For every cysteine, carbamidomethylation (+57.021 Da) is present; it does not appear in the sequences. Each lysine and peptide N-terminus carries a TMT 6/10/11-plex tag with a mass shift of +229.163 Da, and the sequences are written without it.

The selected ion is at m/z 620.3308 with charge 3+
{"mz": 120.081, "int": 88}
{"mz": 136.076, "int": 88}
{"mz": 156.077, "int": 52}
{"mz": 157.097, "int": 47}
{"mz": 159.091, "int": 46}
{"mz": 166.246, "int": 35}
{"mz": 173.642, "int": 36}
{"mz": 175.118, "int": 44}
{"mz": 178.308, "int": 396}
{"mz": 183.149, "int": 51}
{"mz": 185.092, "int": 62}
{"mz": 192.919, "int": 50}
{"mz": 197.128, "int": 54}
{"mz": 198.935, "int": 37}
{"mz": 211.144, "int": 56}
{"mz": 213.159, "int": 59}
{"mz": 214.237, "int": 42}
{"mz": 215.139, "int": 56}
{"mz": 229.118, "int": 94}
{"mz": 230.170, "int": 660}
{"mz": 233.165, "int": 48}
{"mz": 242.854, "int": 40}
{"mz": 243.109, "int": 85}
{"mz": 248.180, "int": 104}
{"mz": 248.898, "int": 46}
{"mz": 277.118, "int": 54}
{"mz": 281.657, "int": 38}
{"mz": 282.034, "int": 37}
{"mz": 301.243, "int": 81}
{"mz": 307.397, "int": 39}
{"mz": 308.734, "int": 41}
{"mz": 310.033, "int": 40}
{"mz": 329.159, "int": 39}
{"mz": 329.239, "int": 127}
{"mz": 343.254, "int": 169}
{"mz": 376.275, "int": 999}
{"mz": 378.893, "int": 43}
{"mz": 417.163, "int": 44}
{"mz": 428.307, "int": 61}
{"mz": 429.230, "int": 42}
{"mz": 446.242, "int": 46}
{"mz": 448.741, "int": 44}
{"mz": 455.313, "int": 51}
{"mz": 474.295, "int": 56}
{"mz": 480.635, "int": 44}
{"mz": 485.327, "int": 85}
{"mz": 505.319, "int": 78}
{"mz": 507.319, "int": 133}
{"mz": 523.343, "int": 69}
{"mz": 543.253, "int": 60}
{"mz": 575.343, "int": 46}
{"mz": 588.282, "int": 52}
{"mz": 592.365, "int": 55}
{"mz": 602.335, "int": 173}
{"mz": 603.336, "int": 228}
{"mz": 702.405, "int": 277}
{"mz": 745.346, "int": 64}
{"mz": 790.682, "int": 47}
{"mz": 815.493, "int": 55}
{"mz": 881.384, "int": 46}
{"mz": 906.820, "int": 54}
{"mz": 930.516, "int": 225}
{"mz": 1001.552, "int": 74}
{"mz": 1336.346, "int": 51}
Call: IMEVIDAITTTAQSH
Chance of being right: 99%
Next best: nothing close
Precursor error: -0.2 ppm
Share of listed intensity explained: 32%
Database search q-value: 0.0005
From protein: ATP-dependent 6-phosphofructokinase, liver type (Pfkl, P12382)
Protein positions: 185-199
Taxon: Mus musculus
Measured neutral mass: 1857.971 Da
Termini: one end was not made by the enzyme
Order taken from the database: T11-Q13
Annotated peaks: 156.077 -> y1, 230.170 -> whole tag, 243.109 -> y2, 343.254 -> b1, 474.295 -> b2, 543.253 -> y5, 575.343 -> a3, 603.336 -> b3, 702.405 -> b4, 745.346 -> y7, 815.493 -> b5, 930.516 -> b6, 1001.552 -> b7

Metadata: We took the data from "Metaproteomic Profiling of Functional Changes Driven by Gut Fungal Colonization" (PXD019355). The specimen is from Mus musculus. Jejunal tissue lysed by bead-beating, trypsin digested, TMT 6-plex labelled, C18 nanoLC 120 min gradient, Orbitrap Fusion Lumos with MS2 and MS3 (SPS) acquisition. Experimental condition: material: jejunal tissue. Protease: trypsin. Measured on Orbitrap Fusion Lumos (HCD).